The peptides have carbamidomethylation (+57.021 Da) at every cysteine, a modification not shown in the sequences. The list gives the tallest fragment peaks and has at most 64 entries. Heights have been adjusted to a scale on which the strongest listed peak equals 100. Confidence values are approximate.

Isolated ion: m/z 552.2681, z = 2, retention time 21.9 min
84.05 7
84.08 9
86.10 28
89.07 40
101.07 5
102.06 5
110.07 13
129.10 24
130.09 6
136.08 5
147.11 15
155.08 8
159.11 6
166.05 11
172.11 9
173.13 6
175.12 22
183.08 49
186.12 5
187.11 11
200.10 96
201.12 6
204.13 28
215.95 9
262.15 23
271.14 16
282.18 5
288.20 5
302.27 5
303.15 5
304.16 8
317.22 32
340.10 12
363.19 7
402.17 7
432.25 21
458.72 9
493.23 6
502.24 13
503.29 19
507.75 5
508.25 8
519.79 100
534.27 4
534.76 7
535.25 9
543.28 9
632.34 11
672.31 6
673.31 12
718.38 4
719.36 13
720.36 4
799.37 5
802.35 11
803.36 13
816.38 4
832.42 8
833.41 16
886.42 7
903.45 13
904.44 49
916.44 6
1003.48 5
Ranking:
- AQANSEAN[+0.9840]LGK [99%]
Formula: C44H74N14O19; Monoisotopic mass: 1102.5255 Da; Precursor mass error: -3.5 ppm; Explained intensity: 50%; Protein: Fructose-bisphosphate aldolase (FBA1, D7FNZ9); Protein's organism: Ectocarpus siliculosus; Measured neutral mass: 1102.522 Da
Peak labels:
E-18 immonium	84.05
K-17 immonium	84.08
L/I immonium	86.10
Q immonium	101.07
E immonium	102.06
y1-18	129.10
y1-17	130.09
y1	147.11
a2	172.11
b2-17	183.08
y2-18	186.12
y2-17	187.11
b2	200.10
y2	204.13
b3	271.14
y3	317.22
y4	432.25
y5	503.29
y10-18^2+	507.75
y7	719.36
y8	833.41
y9-18	886.42
y9	904.44

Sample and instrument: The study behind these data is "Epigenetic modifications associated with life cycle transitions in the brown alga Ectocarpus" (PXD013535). This one is from Ectocarpus siliculosus. Conditions of this sample: strain: Ec32; material: histones from isolated nuclei; extract: acid-extracted histones, SDS-PAGE gel band, protease digest. The protease used was trypsin. Run on Q Exactive HF-X, fragmented with HCD.